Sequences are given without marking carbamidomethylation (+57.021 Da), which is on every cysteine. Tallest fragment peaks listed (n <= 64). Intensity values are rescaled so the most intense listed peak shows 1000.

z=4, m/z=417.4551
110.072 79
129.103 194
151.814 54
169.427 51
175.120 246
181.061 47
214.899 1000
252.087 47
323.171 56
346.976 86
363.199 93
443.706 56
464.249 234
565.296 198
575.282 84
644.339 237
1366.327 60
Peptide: KRDSDAGSSTPTTSTR
Confidence: highly likely, 90%
Modifications: none
Formula: C64H111N23O29
Theoretical neutral mass: 1665.7918 Da
Precursor error: -0.3 ppm
Share of listed intensity explained: 38%
Bonds covered: 4 of 15
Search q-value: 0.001
Assignments:
* 175.120 = y1
* 363.199 = y3
* 443.706 = b9-H2O++
* 464.249 = y4
* 565.296 = y5
* 644.339 = y6-H2O

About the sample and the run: Recorded for this sample: material: SDS-PAGE gel band of immunoprecipitate; treatment: immunoprecipitation with monoclonal antibody; extract: antibody pull-down, in-gel digest. The protease used was trypsin. The spectra were recorded with HCD fragmentation.